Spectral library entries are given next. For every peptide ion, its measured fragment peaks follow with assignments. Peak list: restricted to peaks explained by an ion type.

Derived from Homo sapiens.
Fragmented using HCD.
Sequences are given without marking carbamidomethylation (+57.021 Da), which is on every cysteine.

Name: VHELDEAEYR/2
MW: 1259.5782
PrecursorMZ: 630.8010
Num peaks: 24
102.055 6 imm(E)
110.072 42 imm(H)
112.087 4 imm(R-NH3)
136.075 5 imm(Y)
158.092 4 y1-NH3
175.119 18 y1
209.139 22 a2
237.134 93 b2
239.114 64 internal HE-CO
249.098 4 internal HE-H2O
267.108 18 internal HE
321.154 4 y2-NH3
338.182 28 y2
366.176 36 b3
479.260 3 b4
538.263 9 y4
581.261 70 y9^2
594.287 3 b5
621.786 4 prec-H2O^2
667.303 20 y5
782.329 22 y6
895.414 45 y7
1006.447 7 y8-H2O
1024.458 100 y8
Confidence: very likely, 90%

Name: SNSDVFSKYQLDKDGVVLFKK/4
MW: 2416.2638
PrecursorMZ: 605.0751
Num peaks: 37
101.071 6 imm(Q)
120.081 53 imm(F)
129.102 100 y1-H2O
130.087 13 y1-NH3
136.076 43 imm(Y)
147.113 19 y1
174.087 9 a2
185.056 23 b2-NH3
202.082 40 b2
203.066 10 internal SD
207.113 12 internal FS-CO
216.134 8 internal SK
219.150 15 internal VF-CO
235.109 10 internal FS
247.144 29 internal VF
271.104 6 b3-H2O
272.088 8 b3-NH3
275.208 15 y2
276.171 14 internal FK
302.133 8 internal SDV
360.228 32 internal VLF
387.114 19 b4-NH3
422.276 12 y3
517.322 7 y9^2
535.360 12 y4
590.004 5 y15^3
590.340 6 y15^3+i
634.430 12 y5
639.029 12 y16^3
672.050 7 y17^3
739.397 9 y19^3
776.940 11 y13^2
790.522 10 y7
840.978 5 y14^2
884.505 12 y15^2
905.544 8 y8
958.040 11 y16^2
Confidence: near certain, 99%

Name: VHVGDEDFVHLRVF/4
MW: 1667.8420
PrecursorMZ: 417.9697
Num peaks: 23
102.055 38 imm(E)
110.072 87 imm(H)
120.081 91 imm(F)
166.086 9 y1
209.140 24 a2
235.108 24 internal DF-CO
237.134 100 b2
245.076 8 internal DE
263.102 13 internal DF
336.203 93 b3
385.736 25 y6^2
393.223 12 b4
407.252 4 internal HLR
409.182 17 internal HVGD
421.255 19 y3
459.271 11 y7^2
490.237 8 b5-H2O
508.251 24 b5
516.784 12 y8^2
534.340 47 y4
572.299 7 y9-H2O^2
671.398 67 y5
770.465 9 y6
Confidence: near certain, 99%